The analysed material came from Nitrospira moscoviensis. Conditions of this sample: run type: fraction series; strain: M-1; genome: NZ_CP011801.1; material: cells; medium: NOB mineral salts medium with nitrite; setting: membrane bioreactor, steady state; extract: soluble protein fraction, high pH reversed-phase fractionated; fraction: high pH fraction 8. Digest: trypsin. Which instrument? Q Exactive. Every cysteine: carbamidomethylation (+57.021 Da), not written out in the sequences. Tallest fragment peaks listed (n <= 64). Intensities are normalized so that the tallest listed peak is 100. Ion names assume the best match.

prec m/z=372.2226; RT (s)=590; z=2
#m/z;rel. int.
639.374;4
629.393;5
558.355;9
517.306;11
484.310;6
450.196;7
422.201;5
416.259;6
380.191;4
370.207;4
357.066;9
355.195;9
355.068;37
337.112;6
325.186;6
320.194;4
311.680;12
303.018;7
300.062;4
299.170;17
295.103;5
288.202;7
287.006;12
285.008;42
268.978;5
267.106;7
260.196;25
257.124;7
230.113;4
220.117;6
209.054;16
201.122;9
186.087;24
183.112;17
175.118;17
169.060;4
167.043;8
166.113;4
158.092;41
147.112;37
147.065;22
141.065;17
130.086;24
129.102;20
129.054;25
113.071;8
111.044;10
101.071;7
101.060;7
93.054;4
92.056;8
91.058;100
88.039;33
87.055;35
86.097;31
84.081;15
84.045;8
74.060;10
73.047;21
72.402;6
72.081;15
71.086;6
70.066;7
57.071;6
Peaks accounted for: 158.092 a2; 147.112 y1; 87.055 a1; 86.097 imm L/I; 260.196 y2; 186.087 b2; 130.086 y1-NH3; 129.102 y1-H2O; 299.170 int. GQL; 84.081 imm K-NH3; 558.355 y5; 84.045 imm Q-NH3; 101.071 imm Q; 257.124 int. AGQ; 484.310 y4-NH3; 629.393 y6; 370.207 int. AGQL; 169.060 b2-NH3
Hits:
1. NAGQLIK 99%
Calculated monoisotopic mass: 742.4337 Da
Error: -4.2 ppm
Matched intensity: 35%
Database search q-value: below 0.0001
From protein: ATP synthase gamma chain (atpG, A0A0K2G6Y5)
Location: 257-263
Protein's organism: Nitrospira moscoviensis
Measured neutral mass: 742.431 Da
Order not fixed by the main ion series: G3-L5